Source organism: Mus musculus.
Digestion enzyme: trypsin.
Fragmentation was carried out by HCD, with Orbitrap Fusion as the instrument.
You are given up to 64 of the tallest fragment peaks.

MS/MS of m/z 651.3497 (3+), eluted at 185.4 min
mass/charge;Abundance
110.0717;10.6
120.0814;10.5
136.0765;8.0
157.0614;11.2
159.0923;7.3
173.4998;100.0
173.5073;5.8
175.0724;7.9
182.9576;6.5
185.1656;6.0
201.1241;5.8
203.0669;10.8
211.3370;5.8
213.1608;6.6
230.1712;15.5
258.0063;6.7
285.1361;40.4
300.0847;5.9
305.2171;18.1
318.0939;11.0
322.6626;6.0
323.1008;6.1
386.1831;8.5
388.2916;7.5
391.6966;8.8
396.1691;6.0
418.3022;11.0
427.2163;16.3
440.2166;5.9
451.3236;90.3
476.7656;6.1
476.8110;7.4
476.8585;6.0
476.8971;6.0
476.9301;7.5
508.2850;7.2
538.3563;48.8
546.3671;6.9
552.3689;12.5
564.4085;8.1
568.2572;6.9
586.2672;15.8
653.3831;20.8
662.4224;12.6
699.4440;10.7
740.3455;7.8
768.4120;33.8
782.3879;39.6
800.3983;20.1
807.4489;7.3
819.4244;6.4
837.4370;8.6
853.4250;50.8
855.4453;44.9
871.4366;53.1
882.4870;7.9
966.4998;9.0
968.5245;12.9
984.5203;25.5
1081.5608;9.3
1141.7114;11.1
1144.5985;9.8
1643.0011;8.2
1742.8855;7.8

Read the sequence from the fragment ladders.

The precursor sits at m/z 651.3497 with charge 3+, so the neutral mass is 1951.027 Da.

y fragments, read from the C-terminus, starting with one water and one proton (19.018):
y1 451.3236: +432.3058 = K(+304.21)
y2 538.3563: +87.0327 = S
y3 653.3831: +115.0268 = D
y4 768.4120: +115.0289 = D
y5 855.4453: +87.0333 = S
y6 968.5245: +113.0792 = L/I
From the last y ion to the whole peptide (MH+): 983.51 = an open gap

b ladder, read from the N-terminal end, beginning with a proton (1.007):
b2 285.1361: +284.1288 = possibly F + H (order not shown)
b3 386.1831: +101.0470 = T
b5 586.2672: +200.0841 = possibly A + E (order not shown)
b7 800.3983: +214.1311 = possibly L/I + T (order not shown)
b8 871.4366: +71.0383 = A
b9 984.5203: +113.0837 = L/I

That gives <284.1288>T<200.0841><214.1311>ALLSDDSK[TMTpro]; these steps do not settle the rest. Mass does not tell L from I, so L stands for either.

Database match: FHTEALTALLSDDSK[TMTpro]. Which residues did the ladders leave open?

The gap of 284.1288 is FH, calculated 284.127.
The gap of 200.0841 is EA, calculated 200.080.
The gap of 214.1311 is LT, calculated 214.132.
Whole peptide: calculated 1951.022 Da, measured 1951.027.

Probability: 99%
Marked peaks:
  110.0717 immonium H
  120.0814 immonium F
  175.0724 internal-SD-CO
  201.1241 internal-LS
  203.0669 internal-SD
  285.1361 b2
  300.0847 internal-SDD-H2O
  305.2171 intact tag
  318.0939 internal-SDD
  386.1831 b3
  391.6966 b7-H2O^2+
  427.2163 b8-H2O^2+
  451.3236 y1
  538.3563 y2
  568.2572 b5-H2O
  586.2672 b5
  653.3831 y3
  768.4120 y4
  782.3879 b7-H2O
  800.3983 b7
  837.4370 y5-H2O
  853.4250 b8-H2O
  855.4453 y5
  871.4366 b8
  968.5245 y6
  984.5203 b9